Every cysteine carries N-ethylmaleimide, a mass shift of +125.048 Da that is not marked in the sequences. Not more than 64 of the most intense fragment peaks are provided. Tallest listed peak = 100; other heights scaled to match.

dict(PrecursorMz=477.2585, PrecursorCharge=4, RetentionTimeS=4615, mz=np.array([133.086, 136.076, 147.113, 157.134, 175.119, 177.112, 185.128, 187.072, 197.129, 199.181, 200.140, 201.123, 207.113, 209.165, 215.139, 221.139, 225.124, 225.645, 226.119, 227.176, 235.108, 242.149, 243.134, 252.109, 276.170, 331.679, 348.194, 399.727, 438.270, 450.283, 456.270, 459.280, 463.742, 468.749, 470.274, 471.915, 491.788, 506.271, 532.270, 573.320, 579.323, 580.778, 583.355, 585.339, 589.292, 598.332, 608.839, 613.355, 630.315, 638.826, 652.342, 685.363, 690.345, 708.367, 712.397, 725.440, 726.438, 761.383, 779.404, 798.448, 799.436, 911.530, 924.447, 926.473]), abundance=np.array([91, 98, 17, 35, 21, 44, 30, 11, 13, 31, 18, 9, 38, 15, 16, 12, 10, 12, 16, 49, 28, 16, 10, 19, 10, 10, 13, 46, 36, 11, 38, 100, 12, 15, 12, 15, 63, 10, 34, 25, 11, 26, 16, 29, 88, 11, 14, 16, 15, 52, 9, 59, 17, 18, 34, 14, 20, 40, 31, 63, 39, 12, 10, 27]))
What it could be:
1) FKEVGEAYAILSDAHKK, probability 99%
Mods: none; Formula: C87H136N22O26; Monoisotopic mass: 1904.9996 Da; Precursor mass error: +2.8 ppm; Cleavages seen: 9 of 16; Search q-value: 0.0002
Ion assignments: 136.076: Y immonium | 147.113: y1 | 276.170: b2 | 348.194: internal YAI | 399.727: y7^2 | 456.270: y8^2 | 491.788: y9^2 | 573.320: y10^2 | 598.332: y5 | 608.839: y11^2 | 685.363: y6 | 690.345: b6 | 761.383: b7 | 798.448: y7 | 911.530: y8 | 924.447: b8

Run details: The sample under study is from Drosophila melanogaster. Conditions of this sample: strain: S2R+; material: cells; silac mix: Hakai knockdown (heavy) vs lacZ control knockdown (light), forward. Enzyme used for proteolysis: trypsin. Fragment spectra were generated by HCD and measured on Q Exactive Plus.